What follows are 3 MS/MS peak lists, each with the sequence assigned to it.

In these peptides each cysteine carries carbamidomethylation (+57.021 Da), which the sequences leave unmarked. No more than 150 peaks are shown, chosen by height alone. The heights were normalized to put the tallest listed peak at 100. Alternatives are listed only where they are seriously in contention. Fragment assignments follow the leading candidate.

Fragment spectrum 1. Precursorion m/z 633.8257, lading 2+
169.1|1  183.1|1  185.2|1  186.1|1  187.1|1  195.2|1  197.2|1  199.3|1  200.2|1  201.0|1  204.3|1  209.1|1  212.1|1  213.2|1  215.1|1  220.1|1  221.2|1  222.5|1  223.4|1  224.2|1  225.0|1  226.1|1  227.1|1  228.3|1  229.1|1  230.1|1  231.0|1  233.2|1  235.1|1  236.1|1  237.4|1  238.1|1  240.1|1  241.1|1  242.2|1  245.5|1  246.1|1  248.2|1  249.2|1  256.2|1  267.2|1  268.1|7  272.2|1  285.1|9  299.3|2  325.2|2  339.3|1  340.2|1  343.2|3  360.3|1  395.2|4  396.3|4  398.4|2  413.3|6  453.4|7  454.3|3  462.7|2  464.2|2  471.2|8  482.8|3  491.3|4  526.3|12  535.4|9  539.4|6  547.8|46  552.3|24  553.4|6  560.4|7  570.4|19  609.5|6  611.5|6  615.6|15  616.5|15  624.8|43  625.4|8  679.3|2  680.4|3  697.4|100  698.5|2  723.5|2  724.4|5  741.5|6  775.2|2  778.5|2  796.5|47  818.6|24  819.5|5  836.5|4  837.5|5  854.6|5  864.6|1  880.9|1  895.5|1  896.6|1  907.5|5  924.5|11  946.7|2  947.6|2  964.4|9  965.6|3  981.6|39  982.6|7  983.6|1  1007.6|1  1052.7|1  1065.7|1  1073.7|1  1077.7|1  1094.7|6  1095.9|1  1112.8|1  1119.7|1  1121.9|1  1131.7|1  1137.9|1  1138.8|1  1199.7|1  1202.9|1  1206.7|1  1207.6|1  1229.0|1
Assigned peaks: 285.1 (y2 +HE); 413.3 (y3 +Q); 526.3 (y4 +L); 697.4 (y6 +GN); 796.5 (y7 +V); 924.5 (y8 +Q); 981.6 (y9 +G); 491.3 (y9++); 1094.7 (y10 +I); 547.8 (y10++); 343.2 (b4); 471.2 (b5 +Q); 570.4 (b6 +V); 741.5 (b8 +GN); 854.6 (b9 +L); 982.6 (b10 +Q); 560.4 (b11++ +H); 395.2 (y3-H2O); 679.3 (y6-H2O); 680.4 (y6-NH3); 778.5 (y7-H2O); 907.5 (y8-NH3); 453.4 (b5-H2O); 609.5 (b7-H2O); 724.4 (b8-NH3); 836.5 (b9-H2O); 837.5 (b9-NH3); 964.4 (y9-NH3 or b10-H2O); 624.8 (precursor-H2O++); 698.5 (y6 13C); 983.6 (b10 13C)
Leading candidate: ATIGQVGNLQHE, 0.99
Backbone bonds with an ion: 9 of 11 | From protein: Large ribosomal subunit protein uL2 (rplB, A6QJ89) | Protein positions: 190-201

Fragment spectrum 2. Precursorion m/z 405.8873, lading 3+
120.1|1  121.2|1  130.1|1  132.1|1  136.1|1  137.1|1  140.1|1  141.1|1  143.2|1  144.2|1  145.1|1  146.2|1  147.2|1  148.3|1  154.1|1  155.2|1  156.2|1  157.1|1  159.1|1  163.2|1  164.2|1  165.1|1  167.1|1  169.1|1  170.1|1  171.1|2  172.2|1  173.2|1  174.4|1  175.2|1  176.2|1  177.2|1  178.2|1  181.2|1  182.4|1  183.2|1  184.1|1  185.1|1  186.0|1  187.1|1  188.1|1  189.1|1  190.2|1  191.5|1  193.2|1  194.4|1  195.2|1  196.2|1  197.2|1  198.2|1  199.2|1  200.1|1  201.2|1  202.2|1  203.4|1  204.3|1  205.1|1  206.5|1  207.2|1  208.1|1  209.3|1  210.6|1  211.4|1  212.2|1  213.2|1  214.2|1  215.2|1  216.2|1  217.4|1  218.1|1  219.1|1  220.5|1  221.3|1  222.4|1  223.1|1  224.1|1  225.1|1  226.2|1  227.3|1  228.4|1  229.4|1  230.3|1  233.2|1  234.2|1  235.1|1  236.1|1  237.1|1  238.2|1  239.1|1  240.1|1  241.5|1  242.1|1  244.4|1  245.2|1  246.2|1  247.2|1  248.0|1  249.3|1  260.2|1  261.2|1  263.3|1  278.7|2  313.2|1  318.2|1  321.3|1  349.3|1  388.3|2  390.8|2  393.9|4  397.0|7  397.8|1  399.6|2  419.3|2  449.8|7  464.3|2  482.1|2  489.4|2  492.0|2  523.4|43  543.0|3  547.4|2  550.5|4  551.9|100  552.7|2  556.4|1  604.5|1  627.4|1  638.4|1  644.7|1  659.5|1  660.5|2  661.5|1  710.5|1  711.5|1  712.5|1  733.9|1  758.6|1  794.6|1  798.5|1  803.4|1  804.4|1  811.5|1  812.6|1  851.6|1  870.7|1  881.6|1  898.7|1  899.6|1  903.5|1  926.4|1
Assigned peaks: 547.4 (y4); 449.8 (y7++ +STY); 523.4 (y8++ +F); 551.9 (y9++ +G); 171.1 (b2 +IG); 543.0 (y9-H2O++)
Leading candidate: IGFSTYER[Label:13C(6)15N(4)]PK[Label:13C(6)15N(2)], 0.85; none of these, 0.15
Backbone bonds with an ion: 4 of 9 | From protein: ATP-dependent helicase/nuclease subunit A (addA, A6QFH8) | Protein positions: 1026-1035

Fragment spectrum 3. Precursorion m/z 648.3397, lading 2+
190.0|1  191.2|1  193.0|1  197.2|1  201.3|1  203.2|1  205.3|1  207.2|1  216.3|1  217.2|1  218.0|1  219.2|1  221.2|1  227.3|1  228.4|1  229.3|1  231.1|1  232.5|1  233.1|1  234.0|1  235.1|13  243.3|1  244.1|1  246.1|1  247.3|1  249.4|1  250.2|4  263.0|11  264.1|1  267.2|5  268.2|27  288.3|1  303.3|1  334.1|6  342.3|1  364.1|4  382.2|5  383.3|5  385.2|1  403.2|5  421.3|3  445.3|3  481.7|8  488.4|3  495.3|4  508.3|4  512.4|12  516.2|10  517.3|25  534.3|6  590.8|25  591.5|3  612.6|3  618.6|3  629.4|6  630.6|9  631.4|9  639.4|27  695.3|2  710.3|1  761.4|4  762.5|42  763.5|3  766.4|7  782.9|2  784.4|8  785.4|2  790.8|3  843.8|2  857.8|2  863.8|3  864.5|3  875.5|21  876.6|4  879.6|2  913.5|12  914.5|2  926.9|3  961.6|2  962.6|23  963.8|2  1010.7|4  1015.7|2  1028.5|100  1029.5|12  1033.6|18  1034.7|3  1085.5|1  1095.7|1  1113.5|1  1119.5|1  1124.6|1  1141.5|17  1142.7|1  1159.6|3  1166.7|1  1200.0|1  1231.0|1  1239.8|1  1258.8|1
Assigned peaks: 268.2 (y2 +LK[Label:13C(6)15N(2)]); 383.3 (y3 +D); 512.4 (y4 +E); 762.5 (y6 +LH); 875.5 (y7 +L); 962.6 (y8 +S); 1033.6 (y9 +A); 590.8 (y10++ +F); 263.0 (b2 +DF); 334.1 (b3 +A); 421.3 (b4 +S); 534.3 (b5 +L); 784.4 (b7 +LH); 913.5 (b8 +E); 1028.5 (b9 +D); 1141.5 (b10 +L); 250.2 (y2-H2O); 495.3 (y4-NH3); 508.3 (y9-H2O++); 403.2 (b4-H2O); 516.2 (b5-H2O); 629.4 (b6-H2O); 766.4 (b7-H2O); 235.1 (a2); 517.3 (y9++ or b5-NH3); 639.4 (precursor-H2O++); 763.5 (y6 13C); 785.4 (b7 13C); 876.6 (y7 13C); 914.5 (b8 13C); 963.8 (y8 13C); 1029.5 (b9 13C); 1034.7 (y9 13C); 1142.7 (b10 13C)
Leading candidate: DFASLLHEDLK[Label:13C(6)15N(2)], 0.99
Backbone bonds with an ion: 9 of 10 | From protein: Small ribosomal subunit protein uS3 (rpsC, A6QJ86) | Protein positions: 27-37

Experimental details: The analysed material came from Staphylococcus aureus subsp. aureus str. Newman. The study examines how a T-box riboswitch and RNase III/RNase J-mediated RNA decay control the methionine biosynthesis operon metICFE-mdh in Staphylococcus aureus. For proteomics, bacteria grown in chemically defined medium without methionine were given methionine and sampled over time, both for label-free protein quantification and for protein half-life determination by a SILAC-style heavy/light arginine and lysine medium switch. Digestion enzyme: trypsin. Expect fragment mass errors of up to 0.5 m/z.